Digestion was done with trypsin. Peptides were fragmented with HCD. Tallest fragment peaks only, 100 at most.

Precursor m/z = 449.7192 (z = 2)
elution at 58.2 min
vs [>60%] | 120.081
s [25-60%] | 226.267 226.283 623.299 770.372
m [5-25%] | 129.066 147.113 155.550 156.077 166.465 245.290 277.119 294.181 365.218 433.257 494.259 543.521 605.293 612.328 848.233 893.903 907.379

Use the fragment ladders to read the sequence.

The precursor at m/z 449.7192, charge 2+, has a neutral mass of 897.424 Da.

Take water plus a proton (19.018) as the start and read the y series from the C-terminus:
y1 147.113: +128.095 = K
y2 294.181: +147.068 = F
y3 365.218: +71.037 = A
y4 494.259: +129.041 = E
y5 623.299: +129.040 = E
y6 770.372: +147.073 = F
Between the last y ion and the whole peptide (MH+): 128.06 = a gap that fits Q, or A + G (order open)

So far the sequence reads {128.06}FEEAFK, with masses in place of the unread parts.

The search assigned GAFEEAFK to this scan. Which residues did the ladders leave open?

GA weighs 128.059, for the gap of 128.06.
Calculated mass 897.423 Da; observed 897.424 Da.

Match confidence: high, 99%
Annotated peaks: immonium F at 120.08, y6 at 770.37, y5 at 623.30, y4 at 494.26, b2 at 129.07, y2 at 294.18, y1 at 147.11, y5-H2O at 605.29, y3 at 365.22, int(FE) at 277.12